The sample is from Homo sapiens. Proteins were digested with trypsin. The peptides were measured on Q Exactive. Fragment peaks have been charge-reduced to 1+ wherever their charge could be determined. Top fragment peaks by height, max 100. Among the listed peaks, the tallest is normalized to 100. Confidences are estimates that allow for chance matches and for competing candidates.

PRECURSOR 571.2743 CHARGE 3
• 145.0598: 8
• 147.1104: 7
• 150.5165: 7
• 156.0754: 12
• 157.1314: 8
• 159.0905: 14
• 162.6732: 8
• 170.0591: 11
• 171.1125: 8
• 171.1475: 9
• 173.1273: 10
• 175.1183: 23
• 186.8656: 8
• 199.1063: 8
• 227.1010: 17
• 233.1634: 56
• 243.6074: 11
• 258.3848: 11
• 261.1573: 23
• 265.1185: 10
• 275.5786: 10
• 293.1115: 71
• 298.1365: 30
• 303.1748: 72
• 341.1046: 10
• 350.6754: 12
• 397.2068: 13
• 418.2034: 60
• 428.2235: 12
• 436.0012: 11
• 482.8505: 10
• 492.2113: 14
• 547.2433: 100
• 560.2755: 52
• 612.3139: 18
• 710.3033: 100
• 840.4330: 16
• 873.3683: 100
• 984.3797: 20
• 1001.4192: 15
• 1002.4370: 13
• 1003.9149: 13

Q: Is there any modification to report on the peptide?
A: No, nothing to report.

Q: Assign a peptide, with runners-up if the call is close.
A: WKPEAVQYYEDGAR (confidence 99%)

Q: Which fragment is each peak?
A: 159.0905: imm. W; 171.1125: int. AV; 175.1183: y1+; 199.1063: int. PE-CO; 227.1010: int. PE; 265.1185: y5-H2O++; 293.1115: int. YE; 298.1365: int. PEA; 303.1748: y3+; 397.2068: int. PEAV; 418.2034: y4+; 492.2113: y8-H2O++; 547.2433: y5+; 612.3139: b5+; 710.3033: y6+; 873.3683: y7+; 984.3797: y8-NH3+; 1001.4192: y8+